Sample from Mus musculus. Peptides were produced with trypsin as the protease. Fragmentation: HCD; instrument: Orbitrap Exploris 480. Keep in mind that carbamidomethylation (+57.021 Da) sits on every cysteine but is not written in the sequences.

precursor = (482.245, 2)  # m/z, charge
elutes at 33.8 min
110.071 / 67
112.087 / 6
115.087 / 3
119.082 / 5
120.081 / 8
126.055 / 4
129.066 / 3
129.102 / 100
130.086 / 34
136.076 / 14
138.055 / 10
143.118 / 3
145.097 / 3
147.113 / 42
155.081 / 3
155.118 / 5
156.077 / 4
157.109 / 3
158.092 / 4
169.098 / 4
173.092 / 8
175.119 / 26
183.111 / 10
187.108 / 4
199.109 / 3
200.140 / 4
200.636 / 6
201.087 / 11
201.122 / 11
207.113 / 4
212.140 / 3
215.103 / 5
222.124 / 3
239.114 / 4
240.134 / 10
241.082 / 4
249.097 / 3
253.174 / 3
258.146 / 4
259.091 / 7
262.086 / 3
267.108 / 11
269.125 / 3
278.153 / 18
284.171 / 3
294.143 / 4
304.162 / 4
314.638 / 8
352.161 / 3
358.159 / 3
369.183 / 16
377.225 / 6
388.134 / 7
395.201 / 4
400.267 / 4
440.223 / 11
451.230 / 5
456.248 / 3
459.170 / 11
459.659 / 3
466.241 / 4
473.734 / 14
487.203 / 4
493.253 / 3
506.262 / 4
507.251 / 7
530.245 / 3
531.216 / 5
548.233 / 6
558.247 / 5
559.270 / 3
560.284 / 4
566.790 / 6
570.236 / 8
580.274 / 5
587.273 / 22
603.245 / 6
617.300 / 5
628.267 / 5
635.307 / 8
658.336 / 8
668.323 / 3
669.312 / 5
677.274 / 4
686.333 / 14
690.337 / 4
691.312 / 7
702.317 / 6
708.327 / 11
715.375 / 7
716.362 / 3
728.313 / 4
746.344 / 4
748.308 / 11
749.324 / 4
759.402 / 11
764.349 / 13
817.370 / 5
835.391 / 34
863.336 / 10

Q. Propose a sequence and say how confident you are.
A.
#1 KAEEEVMK, probability 99%

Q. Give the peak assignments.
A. {"129.102": "y1-H2O", "130.086": "y1-NH3", "147.113": "y1", "183.111": "b2-NH3", "200.140": "b2", "278.153": "y2", "358.159": "internal EEV", "377.225": "y3", "388.134": "internal EEE", "459.170": "internal AEEE", "473.734": "p-NH3 2+", "487.203": "internal EEEV", "506.262": "y4", "559.270": "a5", "570.236": "b5-NH3", "587.273": "b5", "617.300": "y5-H2O", "635.307": "y5", "658.336": "a6", "668.323": "b6-H2O", "669.312": "b6-NH3", "686.333": "b6", "746.344": "y6-H2O", "764.349": "y6", "817.370": "b7", "835.391": "y7"}

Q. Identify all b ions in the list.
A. b2, b5, b6 and b7.

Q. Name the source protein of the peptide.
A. Telomere-associated protein RIF1 (Rif1, Q6PR54), residues 1575 to 1582.